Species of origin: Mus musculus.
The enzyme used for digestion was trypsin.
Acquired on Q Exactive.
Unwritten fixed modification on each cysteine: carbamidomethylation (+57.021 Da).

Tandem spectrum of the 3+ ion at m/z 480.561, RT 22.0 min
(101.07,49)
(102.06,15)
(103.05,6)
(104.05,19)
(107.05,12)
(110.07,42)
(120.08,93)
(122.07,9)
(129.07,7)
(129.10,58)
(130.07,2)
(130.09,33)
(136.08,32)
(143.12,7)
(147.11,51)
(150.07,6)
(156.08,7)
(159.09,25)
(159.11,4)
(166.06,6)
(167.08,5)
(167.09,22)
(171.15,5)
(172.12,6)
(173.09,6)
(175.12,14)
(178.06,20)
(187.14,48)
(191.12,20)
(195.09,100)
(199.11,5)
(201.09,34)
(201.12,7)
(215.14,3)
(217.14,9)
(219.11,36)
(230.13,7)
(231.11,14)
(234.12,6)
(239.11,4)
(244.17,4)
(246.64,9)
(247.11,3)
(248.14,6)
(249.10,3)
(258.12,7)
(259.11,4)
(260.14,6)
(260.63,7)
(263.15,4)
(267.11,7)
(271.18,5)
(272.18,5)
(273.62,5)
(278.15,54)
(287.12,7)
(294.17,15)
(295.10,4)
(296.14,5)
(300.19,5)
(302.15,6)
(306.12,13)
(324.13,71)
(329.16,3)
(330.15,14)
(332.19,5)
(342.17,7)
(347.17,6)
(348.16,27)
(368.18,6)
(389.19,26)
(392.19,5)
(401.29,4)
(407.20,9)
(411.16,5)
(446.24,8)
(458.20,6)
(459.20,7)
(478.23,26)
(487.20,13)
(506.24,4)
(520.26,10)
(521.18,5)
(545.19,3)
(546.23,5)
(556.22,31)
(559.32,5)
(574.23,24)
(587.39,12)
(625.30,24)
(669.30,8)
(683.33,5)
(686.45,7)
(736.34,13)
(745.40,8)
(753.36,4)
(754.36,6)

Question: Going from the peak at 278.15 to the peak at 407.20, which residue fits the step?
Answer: Observed difference: 129.05. Matching residue: glutamate (E). Residue mass: 129.04.

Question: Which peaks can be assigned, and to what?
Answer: {"imm. Q": 101.07, "imm. E": 102.06, "imm. M": 104.05, "imm. H": 110.07, "imm. F": 120.08, "y1-H2O": 129.10, "y1-NH3": 130.09, "imm. Y": 136.08, "y1": 147.11, "a2": 167.09, "internal-AE-CO": 173.09, "internal-FA-CO": 191.12, "b2": 195.09, "internal-AE": 201.09, "internal-SI": 201.12, "internal-FA": 219.11, "internal-HE-CO": 239.11, "internal-HE-H2O": 249.10, "y2-H2O": 260.14, "internal-HE": 267.11, "y2": 278.15, "a3": 296.14, "b3-H2O": 306.12, "b3": 324.13, "internal-FAE-H2O": 330.15, "internal-QFA": 347.17, "internal-FAE": 348.16, "y6-H2O 2+": 368.18, "y3-H2O": 389.19, "y3": 407.20, "a4": 459.20, "y4": 478.23, "b4": 487.20, "a5": 546.23, "b5-H2O": 556.22, "b5": 574.23, "y5": 625.30, "b6-H2O": 669.30, "y6-NH3": 736.34, "y6": 753.36}

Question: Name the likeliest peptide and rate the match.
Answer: GHEYSIQFAEMK
Match probability: 99%

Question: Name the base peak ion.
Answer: That's b2 at m/z 195.09, in other words the first 2 residues (GH), charge 1+.